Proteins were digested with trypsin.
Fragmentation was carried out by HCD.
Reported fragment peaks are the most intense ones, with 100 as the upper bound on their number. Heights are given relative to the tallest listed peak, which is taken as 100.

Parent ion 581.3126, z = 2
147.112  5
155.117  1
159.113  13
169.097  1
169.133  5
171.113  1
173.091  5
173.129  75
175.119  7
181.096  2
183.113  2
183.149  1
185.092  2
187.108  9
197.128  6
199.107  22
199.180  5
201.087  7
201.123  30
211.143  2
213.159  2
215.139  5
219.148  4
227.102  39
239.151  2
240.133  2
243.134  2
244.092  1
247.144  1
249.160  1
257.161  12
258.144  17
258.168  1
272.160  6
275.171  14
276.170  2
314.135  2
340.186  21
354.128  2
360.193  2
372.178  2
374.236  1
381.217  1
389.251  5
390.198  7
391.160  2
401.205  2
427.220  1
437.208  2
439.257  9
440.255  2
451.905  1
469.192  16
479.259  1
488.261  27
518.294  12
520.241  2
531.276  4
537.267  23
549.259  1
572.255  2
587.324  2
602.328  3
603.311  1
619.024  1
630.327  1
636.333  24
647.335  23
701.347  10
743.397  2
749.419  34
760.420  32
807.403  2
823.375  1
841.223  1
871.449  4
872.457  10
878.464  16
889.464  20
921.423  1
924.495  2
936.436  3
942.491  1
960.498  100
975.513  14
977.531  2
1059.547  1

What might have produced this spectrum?
VSPEIVFDQK
Conf.: 99%

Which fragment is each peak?
147.112 is y1, 275.171 is y2, 390.198 is y3, 537.267 is y4, 636.333 is y5, 749.419 is y6, 878.464 is y7, 975.513 is y8, 488.261 is y8++, 187.108 is b2, 257.161 is y2-H2O, 258.144 is y2-NH3, 520.241 is y4-NH3, 479.259 is y8-H2O++, 169.097 is b2-H2O, 159.113 is a2, 314.135 is SPE internal, 340.186 is PEI internal, 391.160 is FDQ internal, 427.220 is SPEI internal, 439.257 is PEIV internal, 701.347 is PEIVFD internal

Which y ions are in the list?
y1, y2, y3, y4, y5, y6, y7 and y8.